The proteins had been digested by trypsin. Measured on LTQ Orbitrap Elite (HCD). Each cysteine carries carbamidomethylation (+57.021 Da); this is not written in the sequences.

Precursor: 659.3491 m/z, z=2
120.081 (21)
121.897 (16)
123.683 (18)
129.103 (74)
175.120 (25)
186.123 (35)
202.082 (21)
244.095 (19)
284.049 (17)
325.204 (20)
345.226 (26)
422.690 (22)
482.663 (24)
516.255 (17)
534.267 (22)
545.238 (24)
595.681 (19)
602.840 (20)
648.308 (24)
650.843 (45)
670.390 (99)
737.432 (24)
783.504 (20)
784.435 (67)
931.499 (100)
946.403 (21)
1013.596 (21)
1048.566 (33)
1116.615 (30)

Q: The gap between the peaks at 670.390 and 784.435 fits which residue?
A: Observed difference: 114.045. Matching residue: asparagine (N). Residue mass: 114.043.

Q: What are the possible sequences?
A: NSGKFNPIDVAR
Certainty: 0.99

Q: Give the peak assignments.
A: {"175.120": "y1", "345.226": "y3", "670.390": "y6", "784.435": "y7", "931.499": "y8", "1116.615": "y10", "202.082": "b2", "534.267": "b5", "648.308": "b6", "516.255": "b5-H2O", "650.843": "precursor-NH3 2+", "186.123": "internal GK", "120.081": "immonium F"}